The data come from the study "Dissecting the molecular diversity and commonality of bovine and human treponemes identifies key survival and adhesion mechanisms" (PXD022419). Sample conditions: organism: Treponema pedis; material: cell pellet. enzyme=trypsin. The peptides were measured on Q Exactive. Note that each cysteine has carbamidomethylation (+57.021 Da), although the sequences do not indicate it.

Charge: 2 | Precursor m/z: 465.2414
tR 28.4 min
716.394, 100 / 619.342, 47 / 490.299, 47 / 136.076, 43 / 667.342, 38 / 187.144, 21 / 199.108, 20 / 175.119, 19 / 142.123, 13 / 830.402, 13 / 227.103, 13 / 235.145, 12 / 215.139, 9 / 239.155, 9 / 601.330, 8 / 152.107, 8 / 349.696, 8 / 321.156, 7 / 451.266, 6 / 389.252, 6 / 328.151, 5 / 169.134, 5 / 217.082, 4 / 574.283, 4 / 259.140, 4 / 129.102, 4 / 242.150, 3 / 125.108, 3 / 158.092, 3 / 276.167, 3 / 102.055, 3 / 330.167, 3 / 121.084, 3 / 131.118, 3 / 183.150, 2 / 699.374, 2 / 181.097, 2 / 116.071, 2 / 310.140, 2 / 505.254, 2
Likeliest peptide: VYSEIYR (prob. 70%); alternatively VYSELYR (prob. 25%)
Observed mass: 928.468 Da
Marked peaks, taking the likeliest candidate:
175.119 → y1
451.266 → y3
667.342 → y5
830.402 → y6
158.092 → y1-NH3
321.156 → y2-NH3
574.283 → b5-H2O
235.145 → a2
330.167 → int. SEI
102.055 → immonium E
136.076 → immonium Y